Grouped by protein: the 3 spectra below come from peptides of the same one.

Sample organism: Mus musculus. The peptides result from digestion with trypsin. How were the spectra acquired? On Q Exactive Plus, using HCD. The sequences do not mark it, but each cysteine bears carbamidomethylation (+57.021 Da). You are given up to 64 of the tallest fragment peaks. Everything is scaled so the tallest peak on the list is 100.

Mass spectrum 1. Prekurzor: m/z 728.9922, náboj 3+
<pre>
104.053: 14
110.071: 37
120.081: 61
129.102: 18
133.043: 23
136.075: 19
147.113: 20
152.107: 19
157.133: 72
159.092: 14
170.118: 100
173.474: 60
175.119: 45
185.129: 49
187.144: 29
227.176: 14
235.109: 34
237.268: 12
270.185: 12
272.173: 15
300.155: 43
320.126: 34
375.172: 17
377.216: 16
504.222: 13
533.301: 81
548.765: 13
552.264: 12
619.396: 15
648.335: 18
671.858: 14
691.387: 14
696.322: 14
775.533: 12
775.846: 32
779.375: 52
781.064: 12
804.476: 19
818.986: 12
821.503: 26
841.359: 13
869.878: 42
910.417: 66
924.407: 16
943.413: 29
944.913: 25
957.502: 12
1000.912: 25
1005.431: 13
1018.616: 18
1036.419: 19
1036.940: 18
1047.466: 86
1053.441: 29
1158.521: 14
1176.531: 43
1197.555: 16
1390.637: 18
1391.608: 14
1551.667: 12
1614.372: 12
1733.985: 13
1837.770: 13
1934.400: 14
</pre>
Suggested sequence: IADFGMCK[hydroxyisobutyryl]EHMMDGVTTR
Estimated confidence: probable
Peak identities: 175.119 is y1, 377.216 is y3, 533.301 is y5, 648.335 is y6, 779.375 is y7, 910.417 is y8, 1047.466 is y9, 1176.531 is y10, 1390.637 is y11, 775.846 is y12²⁺, 841.359 is y13²⁺, 869.878 is y14²⁺, 943.413 is y15²⁺, 1000.912 is y16²⁺, 1036.419 is y17²⁺, 185.129 is b2, 300.155 is b3, 1158.521 is y10-H2O, 157.133 is a2, 320.126 is int(DFG), 375.172 is int(CK[hydroxyisobutyryl]), 104.053 is Imm-M, 110.071 is Imm-H, 120.081 is Imm-F, 133.043 is Imm-C(cam)

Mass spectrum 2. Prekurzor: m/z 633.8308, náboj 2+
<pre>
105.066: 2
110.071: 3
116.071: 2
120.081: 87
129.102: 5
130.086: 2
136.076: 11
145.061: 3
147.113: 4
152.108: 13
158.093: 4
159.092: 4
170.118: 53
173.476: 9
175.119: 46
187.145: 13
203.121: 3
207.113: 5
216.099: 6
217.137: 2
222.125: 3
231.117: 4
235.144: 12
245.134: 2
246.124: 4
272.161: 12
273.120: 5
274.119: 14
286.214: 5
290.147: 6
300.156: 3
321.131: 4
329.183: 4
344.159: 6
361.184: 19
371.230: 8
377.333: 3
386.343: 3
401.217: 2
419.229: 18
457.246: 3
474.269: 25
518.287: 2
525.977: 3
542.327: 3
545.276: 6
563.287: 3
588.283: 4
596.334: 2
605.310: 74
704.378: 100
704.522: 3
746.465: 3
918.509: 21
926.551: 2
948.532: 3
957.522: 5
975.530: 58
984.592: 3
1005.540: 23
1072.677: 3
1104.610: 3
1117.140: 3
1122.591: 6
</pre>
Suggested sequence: GSFGK[hydroxyisobutyryl]VMLADR
Estimated confidence: probable
Peak identities: 175.119 is y1, 290.147 is y2, 361.184 is y3, 474.269 is y4, 605.310 is y5, 704.378 is y6, 918.509 is y7, 975.530 is y8, 1122.591 is y9, 145.061 is b2, 563.287 is b5, 158.093 is y1-NH3, 273.120 is y2-NH3, 344.159 is y3-NH3, 457.246 is y4-NH3, 588.283 is y5-NH3, 957.522 is y8-H2O, 274.119 is b3-H2O, 545.276 is b5-H2O, 203.121 is int(VM-CO), 217.137 is int(ML-CO), 231.117 is int(VM), 245.134 is int(ML), 272.161 is int(GK[hydroxyisobutyryl]), 300.156 is int(LAD), 371.230 is int(GK[hydroxyisobutyryl]V), 419.229 is int(FGK[hydroxyisobutyryl]), 120.081 is Imm-F

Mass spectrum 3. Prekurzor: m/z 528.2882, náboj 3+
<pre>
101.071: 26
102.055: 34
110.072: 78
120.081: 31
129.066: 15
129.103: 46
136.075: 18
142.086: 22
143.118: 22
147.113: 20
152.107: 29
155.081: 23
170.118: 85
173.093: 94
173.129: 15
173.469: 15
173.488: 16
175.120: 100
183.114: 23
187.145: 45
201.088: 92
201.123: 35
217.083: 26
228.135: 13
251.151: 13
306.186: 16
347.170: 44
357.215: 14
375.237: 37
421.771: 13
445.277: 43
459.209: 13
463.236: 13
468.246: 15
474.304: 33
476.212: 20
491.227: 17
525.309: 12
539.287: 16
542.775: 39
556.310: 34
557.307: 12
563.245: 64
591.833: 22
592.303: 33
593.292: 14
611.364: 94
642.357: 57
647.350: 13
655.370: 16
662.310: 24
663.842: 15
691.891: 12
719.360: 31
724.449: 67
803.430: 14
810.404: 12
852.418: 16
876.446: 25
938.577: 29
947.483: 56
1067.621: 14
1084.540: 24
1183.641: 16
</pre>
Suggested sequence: AEVTDEK[hydroxyisobutyryl]LHVTVR
Estimated confidence: probable
Peak identities: 175.120 is y1, 375.237 is y3, 474.304 is y4, 611.364 is y5, 306.186 is y5²⁺, 724.449 is y6, 938.577 is y7, 1067.621 is y8, 591.833 is y9²⁺, 642.357 is y10²⁺, 691.891 is y11²⁺, 201.088 is b2, 525.309 is y8-H2O²⁺, 173.093 is a2, 459.209 is int(DEK[hydroxyisobutyryl]), 102.055 is Imm-E, 110.072 is Imm-H

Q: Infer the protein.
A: Protein kinase C alpha type (Prkca, P20444).

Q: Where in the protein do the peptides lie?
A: AEVTDEKLHVTVR (166-178), GSFGKVMLADR (348-358), IADFGMCKEHMMDGVTTR (479-496).

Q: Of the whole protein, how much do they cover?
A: Out of 672 residues, 42; that is 6%.